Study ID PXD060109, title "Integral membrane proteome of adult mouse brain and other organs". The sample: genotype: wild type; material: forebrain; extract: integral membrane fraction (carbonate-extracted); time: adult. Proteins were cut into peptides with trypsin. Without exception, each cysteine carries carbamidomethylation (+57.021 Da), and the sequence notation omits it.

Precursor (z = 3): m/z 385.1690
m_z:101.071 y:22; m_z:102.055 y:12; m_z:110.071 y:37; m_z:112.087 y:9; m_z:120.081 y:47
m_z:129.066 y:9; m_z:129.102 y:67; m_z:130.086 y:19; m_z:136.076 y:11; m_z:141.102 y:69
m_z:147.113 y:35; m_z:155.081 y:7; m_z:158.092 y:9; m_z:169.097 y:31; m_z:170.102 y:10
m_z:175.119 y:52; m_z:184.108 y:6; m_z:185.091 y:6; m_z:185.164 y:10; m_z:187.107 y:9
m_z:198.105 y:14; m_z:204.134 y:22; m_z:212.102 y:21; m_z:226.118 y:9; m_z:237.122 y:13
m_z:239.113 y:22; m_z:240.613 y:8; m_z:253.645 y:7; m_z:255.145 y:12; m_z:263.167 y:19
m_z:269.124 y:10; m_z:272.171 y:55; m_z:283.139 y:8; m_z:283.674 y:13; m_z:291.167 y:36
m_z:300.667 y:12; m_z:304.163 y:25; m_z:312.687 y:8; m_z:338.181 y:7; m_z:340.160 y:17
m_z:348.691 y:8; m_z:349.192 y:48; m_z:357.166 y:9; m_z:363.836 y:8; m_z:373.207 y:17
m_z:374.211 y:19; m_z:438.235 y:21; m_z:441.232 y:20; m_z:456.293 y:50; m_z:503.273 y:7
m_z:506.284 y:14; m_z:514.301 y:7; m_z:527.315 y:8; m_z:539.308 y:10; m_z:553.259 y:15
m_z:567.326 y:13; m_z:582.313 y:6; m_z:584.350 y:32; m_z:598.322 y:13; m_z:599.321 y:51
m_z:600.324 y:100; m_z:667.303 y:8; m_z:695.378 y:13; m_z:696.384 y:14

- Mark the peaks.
  y1 = 147.113; y2 = 204.134; y3 = 291.167; y4 = 438.235; y5 = 553.259; y7 = 667.303; b2 = 239.113; b3 = 340.160; y1-H2O = 129.102; y1-NH3 = 130.086; y2-NH3 = 187.107; precursor-CH4SO 3+ = 363.836; Imm-H = 110.071; Imm-F = 120.081

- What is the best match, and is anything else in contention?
  THTM[Oxidation]GGDFSGK
Est. probability: 0.99

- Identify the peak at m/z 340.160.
  At m/z 340.160 the ion is b3, which denotes the first 3 residues (THT), charge 1+.